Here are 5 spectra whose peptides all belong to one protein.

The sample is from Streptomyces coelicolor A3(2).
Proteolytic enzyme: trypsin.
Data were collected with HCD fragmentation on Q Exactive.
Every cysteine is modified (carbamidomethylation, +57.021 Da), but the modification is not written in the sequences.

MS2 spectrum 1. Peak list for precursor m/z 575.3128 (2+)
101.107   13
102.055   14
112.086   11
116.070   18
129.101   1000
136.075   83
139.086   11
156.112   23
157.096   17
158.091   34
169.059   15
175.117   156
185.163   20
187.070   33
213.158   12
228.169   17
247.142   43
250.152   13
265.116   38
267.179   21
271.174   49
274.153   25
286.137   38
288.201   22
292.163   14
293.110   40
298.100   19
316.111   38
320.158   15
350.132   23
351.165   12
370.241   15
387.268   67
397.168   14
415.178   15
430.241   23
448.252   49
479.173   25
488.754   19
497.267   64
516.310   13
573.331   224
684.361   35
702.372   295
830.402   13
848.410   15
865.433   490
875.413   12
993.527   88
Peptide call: GVKYEGEVIR
P(correct): 0.99
Not ruled out: nothing close
Matched peaks:
* 129.101 = a2
* 865.433 = y7
* 702.372 = y6
* 573.331 = y5
* 175.117 = y1
* 993.527 = y8
* 136.075 = immonium Y
* 387.268 = y3
* 497.267 = y8++
* 271.174 = y2-NH3
* 448.252 = b4
* 293.110 = YE internal
* 286.137 = GEV internal
* 265.116 = YE-CO internal
* 316.111 = EGE internal
* 684.361 = y6-H2O
* 158.091 = y1-NH3
* 187.070 = EG internal
* 479.173 = YEGE internal
* 430.241 = b4-H2O
* 350.132 = YEG internal
* 288.201 = y2
* 267.179 = b3-H2O
* 185.163 = VI-CO internal
* 298.100 = EGE-H2O internal
* 488.754 = y8-NH3++
* 157.096 = b2
* 228.169 = VK internal
* 370.241 = y3-NH3
* 169.059 = EG-H2O internal
* 848.410 = y7-NH3
* 415.178 = EGEV internal
* 292.163 = KY internal
* 102.055 = immonium E
* 516.310 = y4
* 101.107 = immonium K
* 213.158 = VI internal
* 112.086 = immonium R-NH3
* 139.086 = b2-H2O

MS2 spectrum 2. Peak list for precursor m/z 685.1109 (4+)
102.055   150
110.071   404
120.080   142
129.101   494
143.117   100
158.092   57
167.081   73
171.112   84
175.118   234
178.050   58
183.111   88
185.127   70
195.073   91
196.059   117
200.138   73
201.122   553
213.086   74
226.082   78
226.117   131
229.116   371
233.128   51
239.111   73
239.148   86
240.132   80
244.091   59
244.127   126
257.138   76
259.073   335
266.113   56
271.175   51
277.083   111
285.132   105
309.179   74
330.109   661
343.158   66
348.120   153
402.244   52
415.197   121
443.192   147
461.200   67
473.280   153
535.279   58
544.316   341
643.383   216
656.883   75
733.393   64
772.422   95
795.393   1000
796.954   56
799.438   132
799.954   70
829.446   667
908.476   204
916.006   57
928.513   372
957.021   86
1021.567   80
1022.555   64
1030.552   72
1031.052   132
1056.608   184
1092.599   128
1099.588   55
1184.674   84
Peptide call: VENPTHFSVEGIDKQKVGEVAANIR
P(correct): 0.99
Not ruled out: nothing close
Matched peaks:
* 829.446 = y8
* 201.122 = a2
* 110.071 = immonium H
* 928.513 = y9
* 229.116 = b2
* 544.316 = y5
* 175.118 = y1
* 643.383 = y6
* 1056.608 = y10
* 473.280 = y4
* 102.055 = immonium E
* 120.080 = immonium F
* 1031.052 = y19++ M+1
* 244.127 = DK internal
* 285.132 = HF internal
* 143.117 = GI-CO internal
* 772.422 = y7
* 957.021 = y18++
* 171.112 = GI internal
* 1184.674 = y11
* 226.082 = EN-H2O internal
* 257.138 = HF-CO internal
* 656.883 = y12++
* 239.111 = TH internal
* 1030.552 = y19++
* 343.158 = b3
* 244.091 = EN internal
* 158.092 = y1-NH3
* 402.244 = y3
* 271.175 = y2-NH3
Further peaks fit a co-eluting peptide: EM(+15.99)ALLPYTSTAR (2+, m/z 684.84): b2 277.083, b3 348.120, b4 461.200, y5 535.279, y7 795.393, y8 908.476, y10 1092.599

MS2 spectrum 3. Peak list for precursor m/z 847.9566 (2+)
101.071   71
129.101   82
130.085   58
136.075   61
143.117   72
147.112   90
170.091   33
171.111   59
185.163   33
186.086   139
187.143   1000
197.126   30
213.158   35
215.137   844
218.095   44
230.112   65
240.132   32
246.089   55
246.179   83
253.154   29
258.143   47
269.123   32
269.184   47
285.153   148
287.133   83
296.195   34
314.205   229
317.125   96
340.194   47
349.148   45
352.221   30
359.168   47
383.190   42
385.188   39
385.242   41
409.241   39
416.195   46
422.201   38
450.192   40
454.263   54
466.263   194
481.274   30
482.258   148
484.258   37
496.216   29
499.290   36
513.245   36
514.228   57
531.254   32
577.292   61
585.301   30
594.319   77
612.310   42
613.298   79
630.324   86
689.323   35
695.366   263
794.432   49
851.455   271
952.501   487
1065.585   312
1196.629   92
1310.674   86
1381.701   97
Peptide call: TLVANMITGVTQGYVK
P(correct): 0.99
Not ruled out: nothing close
Matched peaks:
* 187.143 = a2
* 215.137 = b2
* 952.501 = y9
* 1065.585 = y10
* 851.455 = y8
* 695.366 = y6
* 314.205 = b3
* 466.263 = y4
* 482.258 = b5-NH3
* 285.153 = VAN internal
* 186.086 = AN internal
* 1381.701 = y13
* 317.125 = ANM internal
* 1196.629 = y11
* 147.112 = y1
* 630.324 = b6
* 1310.674 = y12
* 246.179 = y2
* 287.133 = TQG internal
* 129.101 = y1-H2O
* 613.298 = b6-NH3
* 594.319 = y5
* 143.117 = VA-CO internal
* 101.071 = immonium Q
* 230.112 = TQ internal
* 577.292 = y5-NH3
* 136.075 = immonium Y
* 171.111 = VA internal
* 130.085 = y1-NH3
* 246.089 = NM internal
* 794.432 = y7
* 258.143 = TGV internal
* 416.195 = VANM internal
* 349.148 = QGY internal
* 218.095 = NM-CO internal
* 612.310 = b6-H2O
* 385.242 = b4
* 450.192 = TQGY internal
* 409.241 = y3
* 213.158 = LV internal
* 296.195 = b3-H2O
* 185.163 = LV-CO internal
* 240.132 = TGV-H2O internal
* 269.123 = TQG-H2O internal
* 481.274 = b5-H2O
* 197.126 = b2-H2O

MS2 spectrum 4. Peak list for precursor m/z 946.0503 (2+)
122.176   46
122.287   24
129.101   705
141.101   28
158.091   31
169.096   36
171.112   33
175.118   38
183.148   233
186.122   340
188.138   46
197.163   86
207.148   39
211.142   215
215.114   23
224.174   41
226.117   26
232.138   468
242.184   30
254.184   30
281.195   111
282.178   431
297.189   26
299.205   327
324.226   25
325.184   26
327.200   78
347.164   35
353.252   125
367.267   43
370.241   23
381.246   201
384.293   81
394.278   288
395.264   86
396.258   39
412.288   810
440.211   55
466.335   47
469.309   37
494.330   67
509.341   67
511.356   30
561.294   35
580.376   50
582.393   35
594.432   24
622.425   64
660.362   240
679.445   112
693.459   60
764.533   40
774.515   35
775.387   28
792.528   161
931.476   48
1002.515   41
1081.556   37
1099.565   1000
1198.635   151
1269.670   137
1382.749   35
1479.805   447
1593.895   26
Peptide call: IGKLPIAVPAGVDVTIDGR
P(correct): 0.99
Not ruled out: nothing close
Matched peaks:
* 1099.565 = y11
* 412.288 = b4
* 232.138 = y2
* 1479.805 = y15
* 282.178 = b3-NH3
* 186.122 = GK internal
* 299.205 = b3
* 394.278 = b4-H2O
* 660.362 = y6
* 183.148 = LP-CO internal
* 211.142 = LP internal
* 381.246 = PIAV internal
* 792.528 = b8
* 1198.635 = y12
* 1269.670 = y13
* 281.195 = b3-H2O
* 395.264 = b4-NH3
* 384.293 = a4
* 509.341 = b5
* 622.425 = b6
* 693.459 = b7
* 440.211 = PAGVD internal
* 931.476 = y9
* 1002.515 = y10
* 764.533 = a8
* 396.258 = GKLP internal
* 175.118 = y1
* 1081.556 = y11-H2O
* 169.096 = PA internal
* 347.164 = y3
* 561.294 = y5
* 774.515 = b8-H2O
* 1382.749 = y14
* 171.112 = b2
* 158.091 = y1-NH3
* 242.184 = KL internal
* 141.101 = PA-CO internal
* 775.387 = y7
* 226.117 = PAG internal
* 325.184 = VPAG internal
* 324.226 = LPI internal
* 594.432 = a6
* 215.114 = y2-NH3

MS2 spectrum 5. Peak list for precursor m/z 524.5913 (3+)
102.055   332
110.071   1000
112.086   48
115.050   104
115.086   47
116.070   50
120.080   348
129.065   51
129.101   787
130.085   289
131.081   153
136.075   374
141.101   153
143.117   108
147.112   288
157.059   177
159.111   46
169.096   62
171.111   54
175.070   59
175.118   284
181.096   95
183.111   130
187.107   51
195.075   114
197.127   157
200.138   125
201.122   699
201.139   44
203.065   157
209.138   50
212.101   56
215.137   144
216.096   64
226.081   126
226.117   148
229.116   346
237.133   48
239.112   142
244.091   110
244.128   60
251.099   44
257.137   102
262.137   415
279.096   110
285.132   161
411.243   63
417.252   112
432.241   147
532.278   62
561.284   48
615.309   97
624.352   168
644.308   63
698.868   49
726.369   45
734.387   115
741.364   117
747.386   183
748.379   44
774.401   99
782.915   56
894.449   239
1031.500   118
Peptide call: VENPTHFSVEGIDK
P(correct): 0.99
Not ruled out: nothing close
Matched peaks:
* 110.071 = immonium H
* 129.101 = y1-H2O
* 201.122 = a2
* 262.137 = y2
* 120.080 = immonium F
* 229.116 = b2
* 102.055 = immonium E
* 130.085 = y1-NH3
* 147.112 = y1
* 894.449 = y8
* 747.386 = y7
* 285.132 = HF internal
* 432.241 = y4
* 239.112 = TH internal
* 226.081 = EN-H2O internal
* 1031.500 = y9
* 244.091 = EN internal
* 143.117 = GI-CO internal
* 257.137 = HF-CO internal
* 615.309 = y11++
* 216.096 = EN-CO internal
* 169.096 = SV-H2O internal
* 244.128 = y2-H2O
* 212.101 = NP internal
* 171.111 = GI internal
* 187.107 = SV internal
* 561.284 = y5
* 159.111 = SV-CO internal

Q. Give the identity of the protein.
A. Large ribosomal subunit protein uL6 (rplF, P46786).

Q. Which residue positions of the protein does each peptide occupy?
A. IGKLPIAVPAGVDVTIDGR (4-22), TLVANMITGVTQGYVK (71-86), VENPTHFSVEGIDK (126-139), VENPTHFSVEGIDKQKVGEVAANIR (126-150), GVKYEGEVIR (162-171).

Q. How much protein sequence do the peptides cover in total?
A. 70 out of 179 residues (39%).